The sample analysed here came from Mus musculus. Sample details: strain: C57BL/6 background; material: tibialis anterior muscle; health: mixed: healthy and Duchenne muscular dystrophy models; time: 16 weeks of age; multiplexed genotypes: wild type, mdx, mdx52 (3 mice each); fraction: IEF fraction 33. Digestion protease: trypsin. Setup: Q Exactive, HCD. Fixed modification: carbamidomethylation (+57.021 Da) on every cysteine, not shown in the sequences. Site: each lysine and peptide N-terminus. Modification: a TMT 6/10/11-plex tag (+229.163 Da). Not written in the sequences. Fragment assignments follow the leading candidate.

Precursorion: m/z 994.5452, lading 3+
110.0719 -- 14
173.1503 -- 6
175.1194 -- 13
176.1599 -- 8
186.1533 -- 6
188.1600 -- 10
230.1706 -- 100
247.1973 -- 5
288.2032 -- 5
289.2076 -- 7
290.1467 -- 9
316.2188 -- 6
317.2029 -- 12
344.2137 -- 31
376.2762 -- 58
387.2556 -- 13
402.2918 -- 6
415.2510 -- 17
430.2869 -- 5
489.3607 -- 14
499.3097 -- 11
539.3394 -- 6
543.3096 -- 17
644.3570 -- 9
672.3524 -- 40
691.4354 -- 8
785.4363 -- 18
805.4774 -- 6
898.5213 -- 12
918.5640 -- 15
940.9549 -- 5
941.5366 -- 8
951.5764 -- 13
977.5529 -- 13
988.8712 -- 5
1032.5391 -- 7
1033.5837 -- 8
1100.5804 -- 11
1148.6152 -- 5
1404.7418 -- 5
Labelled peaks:
376.28 → y1 +K
489.36 → y2 +L
691.44 → y3 +W(ox)
805.48 → y4 +N
918.56 → y5 +L
1033.58 → y6 +D
1148.62 → y7 +D
941.54 → y11++
344.21 → b1 +N
415.25 → b2 +A
543.31 → b3 +Q
672.35 → b4 +E
785.44 → b5 +I
898.52 → b6 +L
1100.58 → b8 +SD
1032.54 → b14++
316.22 → a1
387.26 → a2
644.36 → a4
988.87 → p-NH3+++
230.17 → cleaved tag
Rank 1: NAQEILSDNVYKDDLNW(ox)LK (prob. 0.90)
Precursor error: +0.8 ppm; Matched intensity: 72%; Bonds covered: 14 of 18; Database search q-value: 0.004; From protein: Nebulin (Neb, A0A571BF58); Location: 5313-5331; Taxon: Mus musculus; Neutral mass: 2980.614 Da; Stretches of unproven order: S7-D8, N9-K12